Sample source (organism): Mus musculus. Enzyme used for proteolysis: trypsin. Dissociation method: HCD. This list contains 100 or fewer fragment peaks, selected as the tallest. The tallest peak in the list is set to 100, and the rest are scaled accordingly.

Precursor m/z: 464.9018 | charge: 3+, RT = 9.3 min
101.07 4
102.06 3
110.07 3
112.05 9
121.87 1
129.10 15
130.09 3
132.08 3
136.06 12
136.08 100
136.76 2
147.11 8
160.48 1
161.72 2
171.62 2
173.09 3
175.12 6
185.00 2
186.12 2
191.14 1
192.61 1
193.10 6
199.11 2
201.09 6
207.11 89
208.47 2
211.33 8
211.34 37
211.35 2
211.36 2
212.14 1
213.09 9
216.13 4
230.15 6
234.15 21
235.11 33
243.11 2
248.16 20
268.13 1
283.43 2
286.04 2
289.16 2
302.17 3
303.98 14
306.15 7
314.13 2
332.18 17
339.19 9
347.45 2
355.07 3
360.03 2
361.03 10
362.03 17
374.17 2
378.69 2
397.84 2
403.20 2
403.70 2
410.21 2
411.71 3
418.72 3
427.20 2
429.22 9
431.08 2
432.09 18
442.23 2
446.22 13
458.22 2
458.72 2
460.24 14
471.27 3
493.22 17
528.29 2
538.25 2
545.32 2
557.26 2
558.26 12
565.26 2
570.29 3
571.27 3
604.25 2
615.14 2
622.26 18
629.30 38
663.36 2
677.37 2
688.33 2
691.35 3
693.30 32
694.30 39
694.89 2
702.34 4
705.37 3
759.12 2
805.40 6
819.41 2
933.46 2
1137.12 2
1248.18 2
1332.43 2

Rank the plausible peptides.
1) RKADGYNQPDTK, near certain, 99%

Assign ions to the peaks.
- 147.11: y1 +K
- 248.16: y2 +T
- 460.24: y4 +PD
- 702.34: y6 +NQ
- 471.27: b4
- 528.29: b5 +G
- 691.35: b6 +Y
- 805.40: b7 +N
- 403.20: b7++
- 933.46: b8 +Q
- 129.10: y1-H2O
- 130.09: y1-NH3
- 230.15: y2-H2O
- 173.09: y3-H2O++
- 442.23: y4-H2O
- 570.29: y5-H2O
- 571.27: y5-NH3
- 458.22: b8-H2O++
- 458.72: b8-NH3++
- 663.36: a6
- 314.13: internal-PDT
- 101.07: Q immonium
- 136.08: Y immonium

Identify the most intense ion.
Ion Y immonium is the peak at m/z 136.08: the immonium ion of tyrosine.

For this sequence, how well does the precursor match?
Calculated m/z 464.9004 implies an error of +3.0 ppm.